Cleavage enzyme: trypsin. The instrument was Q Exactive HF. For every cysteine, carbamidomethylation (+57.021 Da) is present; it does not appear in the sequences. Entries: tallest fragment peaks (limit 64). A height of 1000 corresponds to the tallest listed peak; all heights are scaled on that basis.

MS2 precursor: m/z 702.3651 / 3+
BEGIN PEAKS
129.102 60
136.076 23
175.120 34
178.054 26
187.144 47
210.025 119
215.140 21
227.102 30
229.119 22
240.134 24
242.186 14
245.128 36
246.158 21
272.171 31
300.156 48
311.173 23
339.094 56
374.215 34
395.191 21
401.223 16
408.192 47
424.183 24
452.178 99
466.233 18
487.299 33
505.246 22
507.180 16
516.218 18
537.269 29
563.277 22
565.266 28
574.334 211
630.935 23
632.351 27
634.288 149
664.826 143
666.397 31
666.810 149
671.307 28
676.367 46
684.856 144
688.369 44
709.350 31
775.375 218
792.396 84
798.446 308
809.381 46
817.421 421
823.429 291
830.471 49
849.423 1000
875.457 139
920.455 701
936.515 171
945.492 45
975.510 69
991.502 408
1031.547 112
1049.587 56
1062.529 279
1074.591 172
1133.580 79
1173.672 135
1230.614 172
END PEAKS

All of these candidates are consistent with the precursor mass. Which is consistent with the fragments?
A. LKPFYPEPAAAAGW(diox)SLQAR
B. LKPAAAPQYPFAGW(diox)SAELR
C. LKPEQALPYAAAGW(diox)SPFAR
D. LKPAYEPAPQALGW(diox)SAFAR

The answer is A, LKPFYPEPAAAAGW(diox)SLQAR.

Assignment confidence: 90%
Assignments: y1 at 175.120, y2 at 246.158, y3 at 374.215, y4 at 487.299, y5 at 574.334, y6 at 792.396, y7 at 849.423, y8 at 920.455, y9 at 991.502, y10 at 1062.529, y11 at 1133.580, y12 at 1230.614, b2 at 242.186, b7 at 875.457, y6-NH3 at 775.375, b5-NH3 at 632.351, PE internal at 227.102, PAA internal at 240.134, PF internal at 245.128, PAAA internal at 311.173, PEPA internal at 395.191, PFY internal at 408.192, PEPAA internal at 466.233, PFYP internal at 505.246, PEPAAA internal at 537.269, PFYPE internal at 634.288, immonium Y at 136.076